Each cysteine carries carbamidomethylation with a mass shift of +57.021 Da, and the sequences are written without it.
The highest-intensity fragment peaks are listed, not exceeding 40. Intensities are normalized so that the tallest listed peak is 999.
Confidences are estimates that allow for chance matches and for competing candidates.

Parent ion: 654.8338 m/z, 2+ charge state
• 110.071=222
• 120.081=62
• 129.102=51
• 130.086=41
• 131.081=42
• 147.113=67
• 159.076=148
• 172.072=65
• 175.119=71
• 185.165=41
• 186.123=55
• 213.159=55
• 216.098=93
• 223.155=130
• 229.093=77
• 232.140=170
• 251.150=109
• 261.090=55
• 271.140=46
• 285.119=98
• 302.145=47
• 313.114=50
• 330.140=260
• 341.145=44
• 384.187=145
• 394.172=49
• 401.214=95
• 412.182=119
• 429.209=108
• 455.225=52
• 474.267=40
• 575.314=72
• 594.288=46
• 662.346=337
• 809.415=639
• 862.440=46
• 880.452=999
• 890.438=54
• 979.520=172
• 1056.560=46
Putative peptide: TGGNVAFSTLEGR
Confidence: confident
Other contenders: none in contention
Modified residues: none
Calculated mass: 1307.6470 Da
Matched intensity: 73%
Bonds covered: 10 of 12
Protein match: Laminin subunit gamma-1 (LAMC1, P11047)
Peak labels: 120.08 (F immonium); 131.08 (a_2); 159.08 (b_2); 172.07 (internal GN); 175.12 (y_1); 216.10 (b_3); 229.09 (internal GGN); 232.14 (y_2); 271.14 (internal GNV); 302.15 (a_4); 313.11 (b_4-NH3); 330.14 (b_4); 401.21 (a_5); 412.18 (b_5-NH3); 429.21 (b_5); 474.27 (y_4); 575.31 (y_5); 662.35 (y_6); 809.42 (y_7); 862.44 (y_8-H2O); 880.45 (y_8); 979.52 (y_9)

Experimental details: Sample from Homo sapiens. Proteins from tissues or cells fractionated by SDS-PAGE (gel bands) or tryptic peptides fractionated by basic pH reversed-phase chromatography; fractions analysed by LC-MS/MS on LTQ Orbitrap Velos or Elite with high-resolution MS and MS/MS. Experimental condition: clinical group: histologically normal; time: adult; material: lung; extract: basic reversed-phase peptide fractionation; method: basic reversed-phase fractionation, LTQ Orbitrap Velos; fraction: 04. Fragmentation method: HCD.